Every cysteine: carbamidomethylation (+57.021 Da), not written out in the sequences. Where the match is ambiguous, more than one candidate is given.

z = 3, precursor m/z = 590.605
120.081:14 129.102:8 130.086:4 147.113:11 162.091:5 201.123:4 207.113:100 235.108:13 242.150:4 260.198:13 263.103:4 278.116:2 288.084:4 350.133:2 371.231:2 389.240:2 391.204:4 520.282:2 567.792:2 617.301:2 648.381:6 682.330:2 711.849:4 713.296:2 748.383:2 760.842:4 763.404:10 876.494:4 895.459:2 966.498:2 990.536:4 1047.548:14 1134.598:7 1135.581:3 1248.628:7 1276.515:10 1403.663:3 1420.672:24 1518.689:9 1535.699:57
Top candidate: SFDGDNSGNIDKMELK, 99%
Backbone bonds with an ion: 14 of 15
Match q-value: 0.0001
Explained peaks: 120.081 = immonium F, 129.102 = y1-H2O+, 130.086 = y1-NH3+, 147.113 = y1+, 207.113 = a2+, 235.108 = b2+, 260.198 = y2+, 263.103 = internal-FD, 288.084 = internal-DGD, 350.133 = b3+, 371.231 = y3-H2O+, 389.240 = y3+, 520.282 = y4+, 567.792 = y10++, 648.381 = y5+, 682.330 = y12++, 763.404 = y6+, 876.494 = y7+, 990.536 = y8+, 1047.548 = y9+, 1134.598 = y10+, 1248.628 = y11+, 1403.663 = y13-NH3+, 1420.672 = y13+, 1518.689 = y14-NH3+, 1535.699 = y14+

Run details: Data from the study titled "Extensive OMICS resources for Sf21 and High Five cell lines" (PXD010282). Organisms in this study: Spodoptera frugiperda and Trichoplusia ni. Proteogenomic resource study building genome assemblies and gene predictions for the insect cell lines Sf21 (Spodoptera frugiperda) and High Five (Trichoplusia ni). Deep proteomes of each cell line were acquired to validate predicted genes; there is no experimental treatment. The sample: strain: High Five; material: cells; extract: tryptic peptides, high pH reversed-phase prefractionated; method: MaxQuant Andromeda peak list, HCD FTMS. Proteins were subjected to digestion with trypsin. Processing: isotope clusters collapsed and converted to charge 1; other peaks left as measured.